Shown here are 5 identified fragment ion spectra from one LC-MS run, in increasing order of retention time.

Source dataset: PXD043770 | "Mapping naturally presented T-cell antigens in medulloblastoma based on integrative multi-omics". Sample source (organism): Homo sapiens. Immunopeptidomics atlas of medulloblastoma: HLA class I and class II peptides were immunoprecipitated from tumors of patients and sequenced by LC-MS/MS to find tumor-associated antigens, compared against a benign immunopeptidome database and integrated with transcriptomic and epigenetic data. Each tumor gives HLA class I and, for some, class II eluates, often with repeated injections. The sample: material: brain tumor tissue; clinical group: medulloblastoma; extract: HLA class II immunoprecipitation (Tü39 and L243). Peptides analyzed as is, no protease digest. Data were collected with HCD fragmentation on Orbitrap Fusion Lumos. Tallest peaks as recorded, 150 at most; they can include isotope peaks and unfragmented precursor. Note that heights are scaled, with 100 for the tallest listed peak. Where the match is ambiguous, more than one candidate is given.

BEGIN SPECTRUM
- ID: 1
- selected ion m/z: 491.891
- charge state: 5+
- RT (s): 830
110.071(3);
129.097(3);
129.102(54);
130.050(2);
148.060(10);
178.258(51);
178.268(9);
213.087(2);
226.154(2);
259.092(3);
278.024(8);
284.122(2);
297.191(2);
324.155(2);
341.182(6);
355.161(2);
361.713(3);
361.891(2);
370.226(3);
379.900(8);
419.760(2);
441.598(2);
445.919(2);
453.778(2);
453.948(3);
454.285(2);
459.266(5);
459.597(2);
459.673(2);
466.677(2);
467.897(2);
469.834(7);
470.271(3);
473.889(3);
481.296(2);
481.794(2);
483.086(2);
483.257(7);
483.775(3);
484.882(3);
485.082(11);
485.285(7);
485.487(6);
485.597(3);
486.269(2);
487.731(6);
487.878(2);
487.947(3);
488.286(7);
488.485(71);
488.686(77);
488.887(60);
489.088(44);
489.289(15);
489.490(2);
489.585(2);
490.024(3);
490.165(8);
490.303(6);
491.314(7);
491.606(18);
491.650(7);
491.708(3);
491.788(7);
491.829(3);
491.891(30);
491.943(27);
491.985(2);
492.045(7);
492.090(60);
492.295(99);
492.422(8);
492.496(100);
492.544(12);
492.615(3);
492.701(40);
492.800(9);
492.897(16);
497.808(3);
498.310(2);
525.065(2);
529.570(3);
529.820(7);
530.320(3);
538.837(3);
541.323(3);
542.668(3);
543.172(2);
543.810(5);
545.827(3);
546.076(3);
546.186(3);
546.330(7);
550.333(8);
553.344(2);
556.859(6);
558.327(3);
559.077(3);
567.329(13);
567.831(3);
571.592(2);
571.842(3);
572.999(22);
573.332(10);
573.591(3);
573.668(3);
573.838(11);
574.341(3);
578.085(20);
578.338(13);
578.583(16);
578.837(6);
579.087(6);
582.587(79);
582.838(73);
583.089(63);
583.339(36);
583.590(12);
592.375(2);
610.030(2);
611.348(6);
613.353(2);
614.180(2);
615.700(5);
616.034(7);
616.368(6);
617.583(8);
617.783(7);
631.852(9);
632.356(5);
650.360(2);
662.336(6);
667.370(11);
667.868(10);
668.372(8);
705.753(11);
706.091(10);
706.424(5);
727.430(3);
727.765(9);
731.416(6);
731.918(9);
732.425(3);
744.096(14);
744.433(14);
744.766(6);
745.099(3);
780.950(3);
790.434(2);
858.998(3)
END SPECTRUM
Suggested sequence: KPDAAKKGVVKAEKSKKKKEEE
Confidence in the match: secure, 99%
Alternatives: -
Assigned peaks:
* 148.060 = y1
* 662.336 = y5
* 790.434 = y6
* 567.329 = y9++
* 631.852 = y10++
* 667.370 = y11++
* 731.416 = y12++
* 487.947 = y12+++
* 780.950 = y13++
* 858.998 = y15++
* 572.999 = y15+++
* 615.700 = y16+++
* 705.753 = y19+++
* 744.096 = y20+++
* 226.154 = b2
* 341.182 = b3
* 483.257 = b5
* 611.348 = b6
* 370.226 = b7++
* 497.808 = b10++
* 441.598 = b13+++
* 130.050 = y1-H2O
* 259.092 = y2-H2O
* 558.327 = y9-H2O++
* 324.155 = b3-NH3
* 361.713 = b7-NH3++
* 489.289 = b10-NH3++
* 553.344 = b11-NH3++
* 488.286 = precursor-H2O^5
* 488.485 = precursor-NH3^5
* 491.891 = precursor^5
* 284.122 = internal PDA
* 355.161 = internal PDAA
* 488.686 = precursor-NH3^5 isotope
* 488.887 = precursor-NH3^5 2nd isotope
* 489.088 = precursor-NH3^5 3rd isotope
* 498.310 = b10++ isotope
* 567.831 = y9++ isotope
* 573.332 = y15+++ isotope
* 573.668 = y15+++ 2nd isotope
* 616.034 = y16+++ isotope
* 616.368 = y16+++ 2nd isotope
* 632.356 = y10++ isotope
* 667.868 = y11++ isotope
* 668.372 = y11++ 2nd isotope
* 706.091 = y19+++ isotope
* 706.424 = y19+++ 2nd isotope
* 731.918 = y12++ isotope
* 732.425 = y12++ 2nd isotope
* 744.433 = y20+++ isotope
* 744.766 = y20+++ 2nd isotope
* 745.099 = y20+++ 3rd isotope

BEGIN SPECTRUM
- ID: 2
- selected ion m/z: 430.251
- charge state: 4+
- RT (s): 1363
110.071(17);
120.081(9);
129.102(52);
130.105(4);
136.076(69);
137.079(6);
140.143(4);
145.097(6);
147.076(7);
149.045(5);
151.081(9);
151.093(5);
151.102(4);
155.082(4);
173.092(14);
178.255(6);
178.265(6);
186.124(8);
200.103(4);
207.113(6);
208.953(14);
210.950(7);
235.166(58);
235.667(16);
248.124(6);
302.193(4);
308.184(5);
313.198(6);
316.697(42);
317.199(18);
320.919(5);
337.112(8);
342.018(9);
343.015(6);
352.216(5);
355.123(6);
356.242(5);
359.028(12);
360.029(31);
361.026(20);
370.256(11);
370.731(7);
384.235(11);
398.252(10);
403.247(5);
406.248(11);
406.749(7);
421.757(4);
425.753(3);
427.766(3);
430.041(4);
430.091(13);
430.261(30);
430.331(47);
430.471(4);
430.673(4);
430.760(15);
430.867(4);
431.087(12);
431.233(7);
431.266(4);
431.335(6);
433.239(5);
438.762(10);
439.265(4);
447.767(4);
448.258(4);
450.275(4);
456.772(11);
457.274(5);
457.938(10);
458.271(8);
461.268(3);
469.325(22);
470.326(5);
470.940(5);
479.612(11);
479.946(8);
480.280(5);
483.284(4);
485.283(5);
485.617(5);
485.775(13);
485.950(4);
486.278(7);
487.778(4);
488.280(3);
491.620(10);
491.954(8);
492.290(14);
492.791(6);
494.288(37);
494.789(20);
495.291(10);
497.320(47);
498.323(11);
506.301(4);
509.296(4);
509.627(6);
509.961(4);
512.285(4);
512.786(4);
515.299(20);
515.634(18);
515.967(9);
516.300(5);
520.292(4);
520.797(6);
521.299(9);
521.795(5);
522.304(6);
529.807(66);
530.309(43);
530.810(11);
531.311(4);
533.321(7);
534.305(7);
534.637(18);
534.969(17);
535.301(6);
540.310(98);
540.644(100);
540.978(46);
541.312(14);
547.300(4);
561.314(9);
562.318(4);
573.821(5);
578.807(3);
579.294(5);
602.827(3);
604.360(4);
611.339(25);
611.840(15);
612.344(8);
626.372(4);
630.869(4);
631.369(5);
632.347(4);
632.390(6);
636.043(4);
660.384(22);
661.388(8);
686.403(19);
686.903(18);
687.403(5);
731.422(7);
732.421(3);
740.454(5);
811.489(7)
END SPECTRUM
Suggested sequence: VGRALYAQARAKGKTAG
Confidence in the match: secure, 99%
Alternatives: -
Assigned peaks:
* 147.076 = y2
* 248.124 = y3
* 433.239 = y5
* 494.288 = y10++
* 529.807 = y11++
* 611.339 = y12++
* 521.299 = y15+++
* 540.310 = y16+++
* 313.198 = b3
* 384.235 = b4
* 497.320 = b5
* 660.384 = b6
* 731.422 = b7
* 448.258 = b13+++
* 485.283 = y10-H2O++
* 485.775 = y10-NH3++
* 520.797 = y11-H2O++
* 602.827 = y12-NH3++
* 129.102 = a2
* 356.242 = a4
* 469.325 = a5
* 632.390 = a6
* 425.753 = precursor-H2O++++
* 145.097 = internal TA-CO
* 155.082 = internal TA-H2O
* 173.092 = internal TA
* 186.124 = internal KG
* 200.103 = internal AQ
* 398.252 = internal GRAL
* 136.076 = Y immonium
* 130.105 = a2 isotope
* 137.079 = Y immonium isotope
* 470.326 = a5 isotope
* 486.278 = y10-NH3++ isotope
* 494.789 = y10++ isotope
* 495.291 = y10++ 2nd isotope
* 498.323 = b5 isotope
* 530.309 = y11++ isotope
* 530.810 = y11++ 2nd isotope
* 531.311 = y11++ 3rd isotope
* 540.644 = y16+++ isotope
* 540.978 = y16+++ 2nd isotope
* 541.312 = y16+++ 3rd isotope
* 611.840 = y12++ isotope
* 612.344 = y12++ 2nd isotope
* 661.388 = b6 isotope
* 732.421 = b7 isotope

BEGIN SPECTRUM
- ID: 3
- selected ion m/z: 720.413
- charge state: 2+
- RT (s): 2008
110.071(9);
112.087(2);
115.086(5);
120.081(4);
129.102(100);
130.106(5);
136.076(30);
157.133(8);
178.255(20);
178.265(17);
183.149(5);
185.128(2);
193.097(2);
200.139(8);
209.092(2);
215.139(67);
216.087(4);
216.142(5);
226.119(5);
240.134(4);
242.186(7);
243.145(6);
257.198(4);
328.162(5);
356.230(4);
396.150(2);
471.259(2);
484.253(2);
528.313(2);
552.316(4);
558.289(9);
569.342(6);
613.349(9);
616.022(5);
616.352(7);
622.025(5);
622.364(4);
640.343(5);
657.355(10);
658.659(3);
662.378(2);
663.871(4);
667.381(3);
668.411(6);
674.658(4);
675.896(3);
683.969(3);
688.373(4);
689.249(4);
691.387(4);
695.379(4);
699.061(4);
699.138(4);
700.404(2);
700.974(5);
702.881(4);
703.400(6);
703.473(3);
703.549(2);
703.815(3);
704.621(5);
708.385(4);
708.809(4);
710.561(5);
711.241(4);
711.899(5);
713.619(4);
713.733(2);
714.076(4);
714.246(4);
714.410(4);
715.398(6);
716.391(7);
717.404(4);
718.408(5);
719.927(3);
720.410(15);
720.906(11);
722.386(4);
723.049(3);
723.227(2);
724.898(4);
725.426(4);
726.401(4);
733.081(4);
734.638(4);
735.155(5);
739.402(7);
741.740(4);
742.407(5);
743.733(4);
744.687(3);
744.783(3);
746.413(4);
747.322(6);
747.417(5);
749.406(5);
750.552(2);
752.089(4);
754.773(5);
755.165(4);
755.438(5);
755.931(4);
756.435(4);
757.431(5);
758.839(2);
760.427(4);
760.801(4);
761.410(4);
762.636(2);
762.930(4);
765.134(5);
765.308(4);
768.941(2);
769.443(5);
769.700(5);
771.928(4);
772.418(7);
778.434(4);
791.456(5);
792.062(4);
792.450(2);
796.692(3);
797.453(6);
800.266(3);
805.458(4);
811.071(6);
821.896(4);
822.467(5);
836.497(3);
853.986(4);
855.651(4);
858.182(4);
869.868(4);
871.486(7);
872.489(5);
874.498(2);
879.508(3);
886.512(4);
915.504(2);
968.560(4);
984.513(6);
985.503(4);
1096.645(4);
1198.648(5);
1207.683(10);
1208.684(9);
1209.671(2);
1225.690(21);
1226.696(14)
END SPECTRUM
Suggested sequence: LKNNVVSVNKEPV
Confidence in the match: secure, 99%
Alternatives: -
Assigned peaks:
* 215.139 = y2
* 772.418 = y7
* 871.486 = y8
* 1198.648 = y11
* 663.871 = y12++
* 242.186 = b2
* 356.230 = b3
* 569.342 = b5
* 668.411 = b6
* 755.438 = b7
* 968.560 = b9
* 1096.645 = b10
* 1225.690 = b11
* 613.349 = b11++
* 667.381 = y6-H2O
* 552.316 = b5-NH3
* 836.497 = b8-H2O
* 1207.683 = b11-H2O
* 711.899 = precursor-NH3++
* 720.410 = precursor++
* 328.162 = internal NNV
* 471.259 = internal VNKE
* 216.142 = y2 isotope
* 720.906 = precursor++ isotope
* 756.435 = b7 isotope
* 872.489 = y8 isotope
* 1208.684 = b11-H2O isotope
* 1226.696 = b11 isotope

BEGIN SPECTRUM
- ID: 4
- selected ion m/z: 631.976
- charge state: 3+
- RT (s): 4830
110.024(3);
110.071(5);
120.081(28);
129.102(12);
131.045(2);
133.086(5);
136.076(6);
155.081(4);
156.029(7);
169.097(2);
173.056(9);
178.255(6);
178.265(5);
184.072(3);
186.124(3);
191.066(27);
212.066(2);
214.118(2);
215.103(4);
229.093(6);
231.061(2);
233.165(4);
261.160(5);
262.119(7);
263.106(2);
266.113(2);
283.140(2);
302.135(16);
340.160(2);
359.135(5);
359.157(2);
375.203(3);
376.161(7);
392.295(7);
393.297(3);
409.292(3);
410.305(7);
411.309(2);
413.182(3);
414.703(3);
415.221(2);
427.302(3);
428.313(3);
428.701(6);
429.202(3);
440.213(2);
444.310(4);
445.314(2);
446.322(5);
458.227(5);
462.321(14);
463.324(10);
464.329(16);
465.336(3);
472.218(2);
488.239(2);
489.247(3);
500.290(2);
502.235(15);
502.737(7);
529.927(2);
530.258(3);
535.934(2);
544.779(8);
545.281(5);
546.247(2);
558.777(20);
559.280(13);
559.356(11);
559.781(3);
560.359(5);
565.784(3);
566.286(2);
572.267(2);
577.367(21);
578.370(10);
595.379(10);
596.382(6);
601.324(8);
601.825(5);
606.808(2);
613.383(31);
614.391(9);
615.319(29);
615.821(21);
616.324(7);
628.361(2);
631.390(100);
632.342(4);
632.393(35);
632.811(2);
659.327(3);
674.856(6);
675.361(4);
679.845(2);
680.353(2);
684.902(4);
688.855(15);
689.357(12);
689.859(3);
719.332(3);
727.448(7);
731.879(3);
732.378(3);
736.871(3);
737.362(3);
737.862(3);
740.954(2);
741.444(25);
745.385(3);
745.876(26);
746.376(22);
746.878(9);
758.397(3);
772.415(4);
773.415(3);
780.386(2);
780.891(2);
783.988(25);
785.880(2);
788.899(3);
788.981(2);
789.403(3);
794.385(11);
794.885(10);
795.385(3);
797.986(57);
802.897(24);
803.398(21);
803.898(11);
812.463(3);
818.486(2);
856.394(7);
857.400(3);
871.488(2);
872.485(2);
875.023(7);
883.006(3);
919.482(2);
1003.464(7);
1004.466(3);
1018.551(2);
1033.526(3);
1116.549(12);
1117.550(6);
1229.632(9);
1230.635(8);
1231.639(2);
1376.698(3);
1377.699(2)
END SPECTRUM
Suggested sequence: DDKVNFHFILFNNVDG
Confidence in the match: secure, 99%
Alternatives: -
Assigned peaks:
* 191.066 = y2
* 231.061 = b2
* 359.157 = b3
* 458.227 = b4
* 572.267 = b5
* 719.332 = b6
* 856.394 = b7
* 428.701 = b7++
* 1003.464 = b8
* 502.235 = b8++
* 1116.549 = b9
* 558.777 = b9++
* 1229.632 = b10
* 615.319 = b10++
* 1376.698 = b11
* 688.855 = b11++
* 745.876 = b12++
* 802.897 = b13++
* 173.056 = y2-H2O
* 440.213 = b4-H2O
* 606.808 = b10-NH3++
* 679.845 = b11-H2O++
* 736.871 = b12-H2O++
* 737.362 = b12-NH3++
* 794.385 = b13-NH3++
* 375.203 = internal LFN
* 376.161 = internal FNN
* 489.247 = internal LFNN
* 546.247 = internal NFHF
* 110.071 = H immonium
* 120.081 = F immonium
* 429.202 = b7++ isotope
* 502.737 = b8++ isotope
* 559.280 = b9++ isotope
* 559.781 = b9++ 2nd isotope
* 615.821 = b10++ isotope
* 616.324 = b10++ 2nd isotope
* 680.353 = b11-H2O++ isotope
* 689.357 = b11++ isotope
* 689.859 = b11++ 2nd isotope
* 737.862 = b12-NH3++ isotope
* 746.376 = b12++ isotope
* 746.878 = b12++ 2nd isotope
* 794.885 = b13-NH3++ isotope
* 795.385 = b13-NH3++ 2nd isotope
* 803.398 = b13++ isotope
* 803.898 = b13++ 2nd isotope
* 857.400 = b7 isotope
* 1004.466 = b8 isotope
* 1117.550 = b9 isotope
* 1230.635 = b10 isotope
* 1231.639 = b10 2nd isotope
* 1377.699 = b11 isotope

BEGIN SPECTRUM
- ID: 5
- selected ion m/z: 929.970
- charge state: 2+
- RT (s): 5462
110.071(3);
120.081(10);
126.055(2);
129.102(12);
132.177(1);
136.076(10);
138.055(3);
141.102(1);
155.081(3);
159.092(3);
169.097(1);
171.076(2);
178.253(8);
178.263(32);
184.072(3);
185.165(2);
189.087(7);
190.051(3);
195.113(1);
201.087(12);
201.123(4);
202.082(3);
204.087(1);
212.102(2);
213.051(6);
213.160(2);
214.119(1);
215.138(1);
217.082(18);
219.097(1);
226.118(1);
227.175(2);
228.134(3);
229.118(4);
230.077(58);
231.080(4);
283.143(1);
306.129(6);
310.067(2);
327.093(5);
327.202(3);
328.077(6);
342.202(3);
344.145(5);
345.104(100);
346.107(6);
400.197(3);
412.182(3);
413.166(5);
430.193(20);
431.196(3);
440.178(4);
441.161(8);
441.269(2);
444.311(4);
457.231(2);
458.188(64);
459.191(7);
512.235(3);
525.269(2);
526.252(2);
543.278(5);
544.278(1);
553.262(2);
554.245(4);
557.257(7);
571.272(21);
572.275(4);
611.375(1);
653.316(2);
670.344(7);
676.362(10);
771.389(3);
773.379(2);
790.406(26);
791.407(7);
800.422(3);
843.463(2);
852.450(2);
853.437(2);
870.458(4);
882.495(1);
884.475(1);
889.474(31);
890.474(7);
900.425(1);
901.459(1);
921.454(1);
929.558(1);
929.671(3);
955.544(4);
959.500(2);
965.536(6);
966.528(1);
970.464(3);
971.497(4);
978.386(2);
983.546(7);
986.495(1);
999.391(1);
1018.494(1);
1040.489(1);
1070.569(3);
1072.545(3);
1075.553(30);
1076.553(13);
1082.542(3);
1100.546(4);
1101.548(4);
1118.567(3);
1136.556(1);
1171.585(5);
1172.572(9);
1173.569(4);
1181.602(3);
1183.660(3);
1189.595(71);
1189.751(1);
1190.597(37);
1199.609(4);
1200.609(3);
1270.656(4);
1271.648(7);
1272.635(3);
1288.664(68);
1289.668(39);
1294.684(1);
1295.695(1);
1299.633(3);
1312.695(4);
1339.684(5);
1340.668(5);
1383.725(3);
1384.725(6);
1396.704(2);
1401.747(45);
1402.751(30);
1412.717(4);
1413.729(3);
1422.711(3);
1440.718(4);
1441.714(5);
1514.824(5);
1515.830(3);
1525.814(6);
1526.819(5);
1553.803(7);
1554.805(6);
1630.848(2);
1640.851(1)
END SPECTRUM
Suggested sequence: NDDIIVNWVNRTLSEA
Confidence in the match: secure, 99%
Alternatives: -
Assigned peaks:
* 219.097 = y2
* 306.129 = y3
* 676.362 = y6
* 790.406 = y7
* 889.474 = y8
* 1075.553 = y9
* 1189.595 = y10
* 1288.664 = y11
* 1401.747 = y12
* 1514.824 = y13
* 230.077 = b2
* 345.104 = b3
* 458.188 = b4
* 571.272 = b5
* 670.344 = b6
* 970.464 = b8
* 1339.684 = b11
* 1440.718 = b12
* 1553.803 = b13
* 1640.851 = b14
* 201.087 = y2-H2O
* 773.379 = y7-NH3
* 1171.585 = y10-H2O
* 1172.572 = y10-NH3
* 1270.656 = y11-H2O
* 1271.648 = y11-NH3
* 1383.725 = y12-H2O
* 1384.725 = y12-NH3
* 213.051 = b2-NH3
* 327.093 = b3-H2O
* 328.077 = b3-NH3
* 440.178 = b4-H2O
* 441.161 = b4-NH3
* 553.262 = b5-H2O
* 554.245 = b5-NH3
* 653.316 = b6-NH3
* 1422.711 = b12-H2O
* 202.082 = a2
* 430.193 = a4
* 543.278 = a5
* 1525.814 = a13
* 185.165 = internal IV-CO
* 189.087 = internal SE-CO
* 201.123 = internal LS
* 213.160 = internal IV
* 214.119 = internal VN
* 215.138 = internal TL
* 217.082 = internal SE
* 227.175 = internal II
* 229.118 = internal DI
* 327.202 = internal IVN
* 342.202 = internal DII
* 344.145 = internal DDI
* 400.197 = internal VNW
* 441.269 = internal DIIV
* 457.231 = internal DDII
* 159.092 = W immonium
* 231.080 = b2 isotope
* 346.107 = b3 isotope
* 431.196 = a4 isotope
* 459.191 = b4 isotope
* 544.278 = a5 isotope
* 572.275 = b5 isotope
* 791.407 = y7 isotope
* 890.474 = y8 isotope
* 1076.553 = y9 isotope
* 1173.569 = y10-NH3 isotope
* 1190.597 = y10 isotope
* 1289.668 = y11 isotope
* 1402.751 = y12 isotope
* 1441.714 = b12 isotope
* 1515.830 = y13 isotope
* 1526.819 = a13 isotope
* 1554.805 = b13 isotope